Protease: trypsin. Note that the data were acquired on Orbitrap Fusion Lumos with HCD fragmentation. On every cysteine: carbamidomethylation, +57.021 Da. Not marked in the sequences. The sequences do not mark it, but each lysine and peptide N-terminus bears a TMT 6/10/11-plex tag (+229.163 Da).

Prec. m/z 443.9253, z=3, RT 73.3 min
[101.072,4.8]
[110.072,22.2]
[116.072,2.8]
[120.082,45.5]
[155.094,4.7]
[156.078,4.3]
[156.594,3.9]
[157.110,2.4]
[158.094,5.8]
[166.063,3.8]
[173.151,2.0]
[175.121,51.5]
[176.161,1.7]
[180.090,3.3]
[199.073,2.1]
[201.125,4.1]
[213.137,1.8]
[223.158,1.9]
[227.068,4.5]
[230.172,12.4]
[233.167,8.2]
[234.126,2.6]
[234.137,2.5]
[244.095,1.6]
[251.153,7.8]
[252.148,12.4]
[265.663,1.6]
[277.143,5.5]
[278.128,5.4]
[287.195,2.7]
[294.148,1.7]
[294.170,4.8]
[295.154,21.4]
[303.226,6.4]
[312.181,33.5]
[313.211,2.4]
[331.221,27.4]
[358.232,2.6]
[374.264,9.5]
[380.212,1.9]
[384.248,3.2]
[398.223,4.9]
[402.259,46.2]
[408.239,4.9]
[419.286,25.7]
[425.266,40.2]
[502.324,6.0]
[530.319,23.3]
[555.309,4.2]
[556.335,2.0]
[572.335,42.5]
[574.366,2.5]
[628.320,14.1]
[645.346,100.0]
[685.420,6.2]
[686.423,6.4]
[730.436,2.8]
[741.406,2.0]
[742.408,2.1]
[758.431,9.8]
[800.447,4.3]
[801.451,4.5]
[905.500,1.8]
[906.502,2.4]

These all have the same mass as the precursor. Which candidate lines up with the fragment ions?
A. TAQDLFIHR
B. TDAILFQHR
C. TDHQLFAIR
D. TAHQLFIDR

TAQDLFIHR, labeled A.

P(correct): 0.99
Fragment annotation: y1 175.121; y2 312.181; y2^2 156.594; y3 425.266; y3^2 213.137; y4 572.335; y5 685.420; y6 800.447; b1 331.221; b2 402.259; b3 530.319; b4 645.346; b5 758.431; b6 905.500; y1-18 157.110; y1-17 158.094; y2-18 294.170; y2-17 295.154; y3-17 408.239; y4-17 555.309; b2-18 384.248; b4-17 628.320; b5-17 741.406; a1 303.226; a2 374.264; a3 502.324; a5 730.436; int(IH-28) 223.158; int(QD) 244.095; int(IH) 251.153; int(FIH) 398.223; immonium Q 101.072; immonium H 110.072; immonium F 120.082; tag ion 230.172; y6+i 801.451